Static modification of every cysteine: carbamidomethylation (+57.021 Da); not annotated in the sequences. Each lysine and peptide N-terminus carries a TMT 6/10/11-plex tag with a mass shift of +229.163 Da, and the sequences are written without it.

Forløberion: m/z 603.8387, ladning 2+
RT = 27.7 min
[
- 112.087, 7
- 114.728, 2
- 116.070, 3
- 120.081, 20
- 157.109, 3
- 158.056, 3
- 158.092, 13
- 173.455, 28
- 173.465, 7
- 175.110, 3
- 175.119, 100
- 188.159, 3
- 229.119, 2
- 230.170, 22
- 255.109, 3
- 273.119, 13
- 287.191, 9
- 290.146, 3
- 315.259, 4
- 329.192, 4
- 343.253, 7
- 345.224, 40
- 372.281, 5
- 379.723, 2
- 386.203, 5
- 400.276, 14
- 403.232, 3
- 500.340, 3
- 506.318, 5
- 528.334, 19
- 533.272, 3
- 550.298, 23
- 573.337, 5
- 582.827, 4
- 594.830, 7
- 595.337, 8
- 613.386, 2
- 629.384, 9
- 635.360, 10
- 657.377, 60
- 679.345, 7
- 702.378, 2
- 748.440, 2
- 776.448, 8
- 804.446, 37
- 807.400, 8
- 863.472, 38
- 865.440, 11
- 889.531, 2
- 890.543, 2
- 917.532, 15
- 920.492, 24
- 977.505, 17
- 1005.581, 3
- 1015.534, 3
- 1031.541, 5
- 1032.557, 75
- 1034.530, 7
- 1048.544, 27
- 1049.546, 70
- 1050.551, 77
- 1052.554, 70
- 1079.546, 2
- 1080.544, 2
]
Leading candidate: GLQEFLDR, 0.99
Formula: C51[13C]4H88N13[15N]O16
Precursor mass error: +1.8 ppm
Explained intensity: 53%
Backbone bonds with an ion: 7 of 7
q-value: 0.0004
Source protein: Nuclear pore complex protein Nup155 (NUP155, O75694)
Species: Homo sapiens
Neutral mass: 1205.663 Da
Order taken from the database: none
Fragment annotation: 175.119 -> y1, 290.146 -> y2, 403.232 -> y3, 550.298 -> y4, 679.345 -> y5, 807.400 -> y6, 920.492 -> y7, 287.191 -> b1, 400.276 -> b2, 528.334 -> b3, 657.377 -> b4, 804.446 -> b5, 917.532 -> b6, 1032.557 -> b7, 157.109 -> y1-18, 158.092 -> y1-17, 273.119 -> y2-17, 386.203 -> y3-17, 533.272 -> y4-17, 1015.534 -> b7-17, 372.281 -> a2, 500.340 -> a3, 629.384 -> a4, 776.448 -> a5, 889.531 -> a6, 594.830 -> precursor-18(2+), 229.119 -> int. LD, 112.087 -> immonium R-17, 120.081 -> immonium F, 230.170 -> whole tag, 595.337 -> precursor-18(2+) isotope

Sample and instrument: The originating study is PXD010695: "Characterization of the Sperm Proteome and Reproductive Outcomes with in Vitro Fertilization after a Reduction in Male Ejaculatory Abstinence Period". The biological material was derived from Homo sapiens. Peptides were generated by digestion with trypsin. For these measurements the instrument was Orbitrap Fusion and fragmentation was done by HCD.